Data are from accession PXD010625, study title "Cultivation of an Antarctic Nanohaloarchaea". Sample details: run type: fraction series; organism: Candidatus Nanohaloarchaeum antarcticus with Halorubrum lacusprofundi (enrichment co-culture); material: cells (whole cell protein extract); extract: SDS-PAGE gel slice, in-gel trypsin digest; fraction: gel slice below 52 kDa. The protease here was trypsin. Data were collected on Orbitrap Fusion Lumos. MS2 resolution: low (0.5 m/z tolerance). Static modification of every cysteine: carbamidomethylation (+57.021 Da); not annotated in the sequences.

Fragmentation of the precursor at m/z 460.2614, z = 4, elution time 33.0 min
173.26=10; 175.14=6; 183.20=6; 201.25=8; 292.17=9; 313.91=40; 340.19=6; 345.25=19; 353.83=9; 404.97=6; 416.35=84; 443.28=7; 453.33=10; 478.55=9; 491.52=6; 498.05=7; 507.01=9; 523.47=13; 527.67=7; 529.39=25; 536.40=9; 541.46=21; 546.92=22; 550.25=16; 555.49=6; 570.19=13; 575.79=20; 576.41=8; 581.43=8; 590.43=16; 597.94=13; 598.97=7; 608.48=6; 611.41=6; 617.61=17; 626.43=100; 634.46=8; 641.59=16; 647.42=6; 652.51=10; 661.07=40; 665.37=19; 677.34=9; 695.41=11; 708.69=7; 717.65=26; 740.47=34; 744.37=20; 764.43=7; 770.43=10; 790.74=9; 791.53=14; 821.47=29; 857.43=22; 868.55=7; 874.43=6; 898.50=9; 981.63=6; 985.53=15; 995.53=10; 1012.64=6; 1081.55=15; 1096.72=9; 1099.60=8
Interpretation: LSGFLSHDLKNPLAVAR - 0.99
Modified residues: none
Elemental formula: C83H136N24O23
Calculated mass: 1837.0210 Da
Explained intensity: 56%
Observed mass: 1837.016 Da
Explained peaks:
y3^2+ or a2	173.26
y1	175.14
b2-H2O	183.20
b2	201.25
y6^2+	313.91
y3	345.25
y4	416.35
y9^2+	491.52
y14^3+	527.67
y5	529.39
y15^3+	546.92
y16^3+	575.79
b11-H2O^2+	597.94
y11^2+	617.61
y6	626.43
y12^2+	661.07
y13^2+	717.65
y7	740.47
b8	857.43
y8	868.55
y9	981.63
b10-NH3	1081.55
y10	1096.72